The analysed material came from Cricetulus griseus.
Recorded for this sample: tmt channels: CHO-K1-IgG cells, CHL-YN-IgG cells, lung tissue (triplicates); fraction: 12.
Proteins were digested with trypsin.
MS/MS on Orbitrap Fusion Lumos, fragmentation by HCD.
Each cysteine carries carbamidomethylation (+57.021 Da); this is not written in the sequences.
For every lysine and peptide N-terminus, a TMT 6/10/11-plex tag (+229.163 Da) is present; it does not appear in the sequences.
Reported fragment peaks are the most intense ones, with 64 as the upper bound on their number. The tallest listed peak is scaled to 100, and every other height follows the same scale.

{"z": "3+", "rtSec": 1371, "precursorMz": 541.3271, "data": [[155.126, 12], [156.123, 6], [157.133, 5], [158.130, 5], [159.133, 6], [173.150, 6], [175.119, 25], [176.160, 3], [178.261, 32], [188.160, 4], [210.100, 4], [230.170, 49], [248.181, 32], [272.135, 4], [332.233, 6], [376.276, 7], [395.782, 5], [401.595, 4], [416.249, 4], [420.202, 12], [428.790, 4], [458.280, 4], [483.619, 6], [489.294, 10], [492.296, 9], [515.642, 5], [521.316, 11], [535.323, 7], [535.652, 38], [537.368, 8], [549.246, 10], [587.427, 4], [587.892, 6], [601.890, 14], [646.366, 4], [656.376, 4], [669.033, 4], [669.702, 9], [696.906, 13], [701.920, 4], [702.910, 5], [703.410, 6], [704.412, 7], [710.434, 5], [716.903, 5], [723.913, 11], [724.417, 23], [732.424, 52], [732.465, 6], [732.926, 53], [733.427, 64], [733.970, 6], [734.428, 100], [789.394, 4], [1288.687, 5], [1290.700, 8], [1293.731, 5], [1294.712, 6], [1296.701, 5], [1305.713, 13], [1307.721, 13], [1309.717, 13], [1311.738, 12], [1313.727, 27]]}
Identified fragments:
- 175.119: y1
- 420.202: y3
- 549.246: y4
- 587.427: b1
- 537.368: b3 2+
- 601.890: b4 2+
- 272.135: y2-NH3
- 535.323: parent-H2O 3+
- 535.652: parent-NH3 3+
- 230.170: intact tag
Rank 1: KKEEMNR
Chance of being right: 0.98
Next best: none in contention
PTMs: only the fixed ones
Calculated monoisotopic mass: 1620.9590 Da
Intensity explained: 20%
Backbone bonds with an ion: 4 of 6
Residues whose order the peaks leave open: K2-E3, M5-N6